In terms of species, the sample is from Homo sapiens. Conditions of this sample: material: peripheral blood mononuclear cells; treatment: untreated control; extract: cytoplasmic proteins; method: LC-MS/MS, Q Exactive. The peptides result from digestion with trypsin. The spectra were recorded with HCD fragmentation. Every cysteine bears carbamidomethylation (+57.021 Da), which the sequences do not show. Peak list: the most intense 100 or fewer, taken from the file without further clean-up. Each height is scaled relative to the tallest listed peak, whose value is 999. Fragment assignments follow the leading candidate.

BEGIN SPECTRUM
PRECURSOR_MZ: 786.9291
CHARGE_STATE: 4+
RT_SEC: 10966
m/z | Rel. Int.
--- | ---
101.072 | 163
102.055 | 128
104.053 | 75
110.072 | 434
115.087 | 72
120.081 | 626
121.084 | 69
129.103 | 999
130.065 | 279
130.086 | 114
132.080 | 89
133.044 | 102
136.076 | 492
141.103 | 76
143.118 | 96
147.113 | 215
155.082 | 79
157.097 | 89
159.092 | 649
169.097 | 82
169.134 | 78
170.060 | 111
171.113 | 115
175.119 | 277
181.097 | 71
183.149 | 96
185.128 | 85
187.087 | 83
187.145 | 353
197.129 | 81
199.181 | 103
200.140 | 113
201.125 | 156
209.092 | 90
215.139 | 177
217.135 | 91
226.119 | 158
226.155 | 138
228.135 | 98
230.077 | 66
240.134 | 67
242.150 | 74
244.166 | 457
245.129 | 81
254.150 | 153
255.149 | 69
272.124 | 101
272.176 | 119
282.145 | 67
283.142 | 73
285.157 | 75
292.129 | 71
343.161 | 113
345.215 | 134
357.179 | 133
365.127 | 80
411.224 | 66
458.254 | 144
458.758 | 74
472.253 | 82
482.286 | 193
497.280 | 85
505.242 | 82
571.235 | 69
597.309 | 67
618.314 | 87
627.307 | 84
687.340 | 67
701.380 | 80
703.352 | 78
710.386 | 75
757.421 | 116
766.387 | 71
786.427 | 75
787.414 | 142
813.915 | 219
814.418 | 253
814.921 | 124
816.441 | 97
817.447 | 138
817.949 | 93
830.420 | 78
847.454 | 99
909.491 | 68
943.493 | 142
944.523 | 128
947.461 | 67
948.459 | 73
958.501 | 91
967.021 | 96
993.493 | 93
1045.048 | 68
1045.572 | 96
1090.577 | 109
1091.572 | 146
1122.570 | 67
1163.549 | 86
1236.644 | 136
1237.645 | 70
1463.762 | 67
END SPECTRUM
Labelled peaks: y1+ (147.113); y2+ (244.166); y3+ (345.215); y7+ (816.441); y8+ (944.523); y10+ (1236.644); y12+ (1463.762); y14++ (817.447); y16++ (909.491); y17++ (967.021); y19++ (1045.048); b7+ (757.421); b8+ (943.493); b8++ (472.253); y1-H2O+ (129.103); y1-NH3+ (130.086); y2-H2O+ (226.155); y17-NH3++ (958.501); b2-NH3+ (226.119); b6-NH3+ (627.307); int(ALG) (242.150); int(GVD) (272.124); int(GLN) (285.157); int(GVDA) (343.161); int(DALG) (357.179); E immonium (102.055); Y immonium (136.076); W immonium (159.092); y14++ isotope (817.949); y10+ isotope (1237.645)
Proposed peptides:
1. NKKGTDLWLGVDALGLNIYEKDDKLTPK, 99%
Mods: none; Theoretical neutral mass: 3143.6867 Da; Protein's organism: Homo sapiens; Measured neutral mass: 3143.687 Da; Order taken from the database: N1-L7, G10-V11, A13-L14, G15-L16, N17-I18, Y19-E20, D22-L25